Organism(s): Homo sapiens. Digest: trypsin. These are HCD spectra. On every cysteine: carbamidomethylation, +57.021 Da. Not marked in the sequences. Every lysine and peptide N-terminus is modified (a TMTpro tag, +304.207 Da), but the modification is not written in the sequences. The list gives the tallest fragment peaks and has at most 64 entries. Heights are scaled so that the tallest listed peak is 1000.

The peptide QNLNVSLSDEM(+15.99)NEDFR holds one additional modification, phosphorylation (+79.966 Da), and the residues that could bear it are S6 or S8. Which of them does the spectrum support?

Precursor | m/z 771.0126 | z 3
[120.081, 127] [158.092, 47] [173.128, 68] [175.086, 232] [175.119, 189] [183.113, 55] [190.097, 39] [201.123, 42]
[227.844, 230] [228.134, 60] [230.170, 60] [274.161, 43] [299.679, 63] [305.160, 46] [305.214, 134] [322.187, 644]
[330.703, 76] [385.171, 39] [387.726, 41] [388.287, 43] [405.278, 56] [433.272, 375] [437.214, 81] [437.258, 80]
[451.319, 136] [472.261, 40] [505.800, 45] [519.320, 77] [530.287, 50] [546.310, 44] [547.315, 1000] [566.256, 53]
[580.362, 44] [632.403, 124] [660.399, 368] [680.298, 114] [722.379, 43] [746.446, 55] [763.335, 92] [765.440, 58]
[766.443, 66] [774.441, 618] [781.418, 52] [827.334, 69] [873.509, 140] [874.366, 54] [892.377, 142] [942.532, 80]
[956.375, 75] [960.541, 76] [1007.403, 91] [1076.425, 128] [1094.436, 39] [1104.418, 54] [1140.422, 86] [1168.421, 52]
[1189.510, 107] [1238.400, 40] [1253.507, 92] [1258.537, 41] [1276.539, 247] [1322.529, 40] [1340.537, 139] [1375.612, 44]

The answer is S8, corresponding to QNLNVSLS(+79.97)DEM(+15.99)NEDFR. The site that agrees with b6 at 960.541 and y9 at 1238.400 is S8 and not S6.

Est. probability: 0.99
Annotated peaks: {"175.119": "y1 +R", "322.187": "y2 +F", "437.214": "y3 +D", "566.256": "y4 +E", "680.298": "y5 +N", "827.334": "y6 +M(+15.99)", "956.375": "y7 +E", "1238.400": "y9 +S(+79.97)D", "433.272": "b1 +Q", "547.315": "b2 +N", "660.399": "b3 +L", "774.441": "b4 +N", "873.509": "b5 +V", "960.541": "b6 +S", "158.092": "y1-NH3", "305.160": "y2-NH3", "763.335": "y6-CH4SO", "892.377": "y7-CH4SO", "1007.403": "y8-CH4SO", "1140.422": "y9-H3PO4", "1253.507": "y10-H3PO4", "1340.537": "y11-H3PO4", "530.287": "b2-NH3", "942.532": "b6-H2O", "405.278": "a1", "519.320": "a2", "632.403": "a3", "746.446": "a4", "173.128": "internal SL-CO", "183.113": "internal SL-H2O", "201.123": "internal SL", "228.134": "internal NL", "120.081": "imm(F)", "305.214": "intact tag"}